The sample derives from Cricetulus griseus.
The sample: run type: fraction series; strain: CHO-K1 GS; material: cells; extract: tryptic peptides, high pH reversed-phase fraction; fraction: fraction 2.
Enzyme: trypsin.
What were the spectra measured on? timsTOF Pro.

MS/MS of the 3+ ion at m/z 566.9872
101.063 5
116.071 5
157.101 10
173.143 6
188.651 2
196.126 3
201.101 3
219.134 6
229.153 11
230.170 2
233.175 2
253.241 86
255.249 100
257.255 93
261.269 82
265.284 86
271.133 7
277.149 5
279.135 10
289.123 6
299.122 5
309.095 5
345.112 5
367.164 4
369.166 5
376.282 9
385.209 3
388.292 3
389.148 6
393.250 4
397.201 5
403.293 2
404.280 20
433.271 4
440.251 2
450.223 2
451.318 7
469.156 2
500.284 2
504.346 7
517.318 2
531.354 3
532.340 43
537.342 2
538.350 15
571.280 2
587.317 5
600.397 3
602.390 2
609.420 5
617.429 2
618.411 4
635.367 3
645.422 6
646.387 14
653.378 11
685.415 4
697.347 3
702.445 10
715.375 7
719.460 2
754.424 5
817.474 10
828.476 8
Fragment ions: 451.318 = y1, 538.350 = y2, 653.378 = y3, 754.424 = y4, 404.280 = b1, 532.340 = b2, 645.422 = b3, 702.445 = b4, 817.474 = b5, 635.367 = y3-H2O, 685.415 = b4-NH3, 504.346 = a2, 617.429 = a3
Top candidate: (+304.21)-VQLGDQTDSK(+304.21)
Match probability: 99%
Next best: -
Molecular formula: C60[13C]14H125N15[15N]4O25
Theoretical neutral mass: 1697.9445 Da
Precursor error: -2.8 ppm
Cleavages seen: 9 of 9
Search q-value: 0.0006